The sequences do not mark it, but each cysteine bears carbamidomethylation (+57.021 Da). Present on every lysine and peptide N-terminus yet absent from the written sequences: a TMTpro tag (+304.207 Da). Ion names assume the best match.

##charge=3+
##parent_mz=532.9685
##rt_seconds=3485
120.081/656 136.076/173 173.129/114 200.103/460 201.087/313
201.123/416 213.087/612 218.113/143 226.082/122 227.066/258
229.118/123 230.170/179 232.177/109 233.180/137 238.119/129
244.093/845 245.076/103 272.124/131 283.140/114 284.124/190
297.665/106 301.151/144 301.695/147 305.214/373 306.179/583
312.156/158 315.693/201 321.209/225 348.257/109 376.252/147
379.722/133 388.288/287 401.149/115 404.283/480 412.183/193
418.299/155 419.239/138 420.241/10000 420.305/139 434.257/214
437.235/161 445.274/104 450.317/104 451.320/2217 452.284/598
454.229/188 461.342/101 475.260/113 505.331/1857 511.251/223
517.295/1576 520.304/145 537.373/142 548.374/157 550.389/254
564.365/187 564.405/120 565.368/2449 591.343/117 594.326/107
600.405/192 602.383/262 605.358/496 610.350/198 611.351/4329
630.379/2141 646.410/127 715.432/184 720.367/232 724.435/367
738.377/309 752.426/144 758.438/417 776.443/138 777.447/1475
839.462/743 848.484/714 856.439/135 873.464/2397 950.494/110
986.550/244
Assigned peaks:
- 420.241: b1
- 611.351: y2
- 873.464: b5
- 451.320: y1
- 630.379: b3
- 517.295: b2
- 244.093: int(QD)
- 839.462: y4
- 306.179: y2(2+)
- 758.438: b4
- 201.123: int(DI-CO)
- 305.214: intact tag
- 724.435: y3
- 602.383: a3
- 986.550: b6
- 454.229: int(PLQD)
- 856.439: b5-NH3
- 229.118: int(DI)
- 475.260: y5-H2O(2+)
- 950.494: y5-NH3
- 594.326: y2-NH3
- 297.665: y2-NH3(2+)
Ranked matches:
1. DPLQDICK | high
Formula: C57[13C]14H119N13[15N]4O21S
Calculated mass: 1595.8838 Da
Error: -0.1 ppm
Explained intensity: 61%
Bond coverage: 7 of 7
Source protein: Glucose 1,6-bisphosphate synthase (Pgm2l1, Q8CAA7)
Residues: 230-237
Protein's organism: Mus musculus
Neutral mass: 1595.884 Da

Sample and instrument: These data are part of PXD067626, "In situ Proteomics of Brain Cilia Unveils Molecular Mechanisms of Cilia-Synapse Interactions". Sample from Mus musculus. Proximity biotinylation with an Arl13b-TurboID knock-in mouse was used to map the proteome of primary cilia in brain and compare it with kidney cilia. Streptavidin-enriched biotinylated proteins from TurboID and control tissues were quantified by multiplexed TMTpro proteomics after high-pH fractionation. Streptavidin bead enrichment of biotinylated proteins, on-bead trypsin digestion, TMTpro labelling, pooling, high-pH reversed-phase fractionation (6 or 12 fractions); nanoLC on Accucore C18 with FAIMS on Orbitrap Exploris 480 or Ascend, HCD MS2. Proteins were cut into peptides with trypsin. For these spectra the fragmentation method was HCD.